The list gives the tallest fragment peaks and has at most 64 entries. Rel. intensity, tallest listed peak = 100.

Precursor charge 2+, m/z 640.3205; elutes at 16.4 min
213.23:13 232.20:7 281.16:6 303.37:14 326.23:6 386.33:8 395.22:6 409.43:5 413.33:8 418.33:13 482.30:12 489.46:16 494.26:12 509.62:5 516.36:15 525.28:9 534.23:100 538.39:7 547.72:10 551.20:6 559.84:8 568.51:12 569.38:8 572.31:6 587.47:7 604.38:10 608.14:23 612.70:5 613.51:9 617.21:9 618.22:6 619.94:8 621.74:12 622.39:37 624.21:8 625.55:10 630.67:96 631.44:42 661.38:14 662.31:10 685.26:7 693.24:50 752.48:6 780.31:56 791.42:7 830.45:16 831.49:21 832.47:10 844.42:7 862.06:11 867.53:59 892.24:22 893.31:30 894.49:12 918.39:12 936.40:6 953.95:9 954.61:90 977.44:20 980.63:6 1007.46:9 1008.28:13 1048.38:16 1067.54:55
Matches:
- VIISSSGM[Oxidation]ADAGR	99%
Mods: oxidation on M8; Chemical formula: C51H90N16O20S; Monoisotopic mass: 1278.6238 Da; Precursor error: +2.1 ppm; Share of listed intensity explained: 49%; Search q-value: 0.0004; Order taken from the database: V1-I2, G7-M8, G12-R13
Peak identities: 232.20 (y2), 303.37 (y3), 418.33 (y4), 489.46 (y5), 693.24 (y7), 780.31 (y8), 867.53 (y9), 954.61 (y10), 1067.54 (y11), 534.23 (y11^2+), 213.23 (b2), 326.23 (b3), 413.33 (b4), 587.47 (b6), 791.42 (b8), 977.44 (b10), 1048.38 (b11), 936.40 (y10-18), 395.22 (b4-18), 482.30 (b5-18), 844.42 (b9-18)

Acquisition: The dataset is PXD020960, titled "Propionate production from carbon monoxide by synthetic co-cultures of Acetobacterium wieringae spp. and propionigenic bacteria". Organisms in this study: Acetobacterium wieringae and Anaerotignum neopropionicum DSM 3847. Conditions of this sample: strain: Acetobacterium wieringae strain JM + Anaerotignum neopropionicum DSM 3847; material: cell pellet; treatment: carbon monoxide with 20 mM acetate; medium: basal medium with 1 mM formate, 0.1 g/L yeast extract, 20 mM acetate, CO/N2/CO2 (50:30:20) headspace; time: day 15; extract: SDS lysate, in-gel trypsin digest; fraction: gel slice 1. Enzyme: trypsin. MS/MS on LTQ Orbitrap, fragmentation by CID. Fragment tolerance: 0.5 m/z.